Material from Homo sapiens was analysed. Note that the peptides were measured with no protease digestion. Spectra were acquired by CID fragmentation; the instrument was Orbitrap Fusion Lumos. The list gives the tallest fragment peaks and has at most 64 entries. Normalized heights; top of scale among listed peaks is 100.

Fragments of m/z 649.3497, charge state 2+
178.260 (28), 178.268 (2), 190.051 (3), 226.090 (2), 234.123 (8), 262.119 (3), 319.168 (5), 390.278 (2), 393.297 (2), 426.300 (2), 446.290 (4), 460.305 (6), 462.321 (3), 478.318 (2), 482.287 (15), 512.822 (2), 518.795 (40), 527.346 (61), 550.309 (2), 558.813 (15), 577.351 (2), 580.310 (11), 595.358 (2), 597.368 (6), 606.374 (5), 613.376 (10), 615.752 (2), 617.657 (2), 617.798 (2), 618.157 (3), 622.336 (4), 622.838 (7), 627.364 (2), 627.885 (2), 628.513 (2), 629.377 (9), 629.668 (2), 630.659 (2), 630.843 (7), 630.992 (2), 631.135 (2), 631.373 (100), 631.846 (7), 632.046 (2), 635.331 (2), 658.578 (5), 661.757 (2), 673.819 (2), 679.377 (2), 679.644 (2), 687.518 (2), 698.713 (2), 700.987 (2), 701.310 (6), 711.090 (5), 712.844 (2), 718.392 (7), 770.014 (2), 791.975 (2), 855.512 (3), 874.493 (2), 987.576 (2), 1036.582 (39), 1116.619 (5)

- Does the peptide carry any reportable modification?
  Modifications to report: none.

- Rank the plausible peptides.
  NFPFLVRLEY
P(correct): 0.99

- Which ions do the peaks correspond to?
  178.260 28 ?
178.268 2 ?
190.051 3 ?
226.090 2 ?
234.123 8 a2
262.119 3 b2
319.168 5 ?
390.278 2 ?
393.297 2 ?
426.300 2 ?
446.290 4 ?
460.305 6 ?
462.321 3 ?
478.318 2 ?
482.287 15 ?
512.822 2 ?
518.795 40 y8^2+
527.346 61 ?
550.309 2 ?
558.813 15 b9^2+
577.351 2 ?
580.310 11 y4
595.358 2 ?
597.368 6 ?
606.374 5 ?
613.376 10 ?
615.752 2 ?
617.657 2 ?
617.798 2 ?
618.157 3 ?
622.336 4 ?
622.838 7 ?
627.364 2 ?
627.885 2 ?
628.513 2 ?
629.377 9 ?
629.668 2 ?
630.659 2 ?
630.843 7 ?
630.992 2 ?
631.135 2 ?
631.373 100 ?
631.846 7 ?
632.046 2 ?
635.331 2 ?
658.578 5 ?
661.757 2 ?
673.819 2 ?
679.377 2 y5
679.644 2 ?
687.518 2 ?
698.713 2 ?
700.987 2 ?
701.310 6 ?
711.090 5 ?
712.844 2 ?
718.392 7 b6
770.014 2 ?
791.975 2 ?
855.512 3 ?
874.493 2 b7
987.576 2 b8
1036.582 39 y8
1116.619 5 b9

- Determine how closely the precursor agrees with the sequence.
  The calculated value is m/z 649.3506, and the resulting error is -1.4 ppm.